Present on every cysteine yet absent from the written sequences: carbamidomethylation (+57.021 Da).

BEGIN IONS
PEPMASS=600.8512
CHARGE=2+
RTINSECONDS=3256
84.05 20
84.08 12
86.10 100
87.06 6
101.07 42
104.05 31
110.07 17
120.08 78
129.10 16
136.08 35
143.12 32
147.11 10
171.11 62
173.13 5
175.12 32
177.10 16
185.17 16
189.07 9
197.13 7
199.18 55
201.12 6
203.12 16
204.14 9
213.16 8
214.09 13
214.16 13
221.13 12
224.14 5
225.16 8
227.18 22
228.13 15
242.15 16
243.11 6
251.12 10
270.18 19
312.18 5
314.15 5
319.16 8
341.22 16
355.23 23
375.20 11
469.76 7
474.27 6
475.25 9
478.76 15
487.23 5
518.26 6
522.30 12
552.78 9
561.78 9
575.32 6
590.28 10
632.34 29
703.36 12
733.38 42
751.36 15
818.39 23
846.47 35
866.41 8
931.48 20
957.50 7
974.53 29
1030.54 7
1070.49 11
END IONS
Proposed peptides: {"LIQLTGTVAER": "almost certain, 99%"}
PTMs: none
Matched intensity: 40%
Backbone bonds with an ion: 8 of 10
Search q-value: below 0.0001
Organism: Paracoccus denitrificans
Stretches of unproven order: A9-E10
Marked peaks: [(86.10, "Imm-L/I"), (199.18, "a(2)"), (101.07, "Imm-Q"), (733.38, "y(7)"), (846.47, "y(8)"), (175.12, "y(1)"), (632.34, "y(6)"), (974.53, "y(9)"), (355.23, "b(3)"), (227.18, "b(2)"), (84.05, "Imm-E-18"), (478.76, "y(9)-18(2+)"), (375.20, "y(3)"), (957.50, "y(9)-17"), (575.32, "y(5)"), (474.27, "y(4)")]
Looks chimeric with: VAVLDIDGEAAK [z=2] - y(1) 147.11, b(2) 171.11, b(3) 270.18, y(5) 475.25, y(6) 590.28, y(7) 703.36, y(8) 818.39, y(9) 931.48, y(10) 1030.54

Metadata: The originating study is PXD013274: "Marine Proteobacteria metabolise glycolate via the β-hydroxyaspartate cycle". Organism(s): Paracoccus denitrificans PD1222. Experimental condition: strain: PD1222; material: cells; time: mid-exponential phase; extract: SDS lysate, tryptic peptides (SP3). Cleavage enzyme: trypsin. Measured on Q Exactive.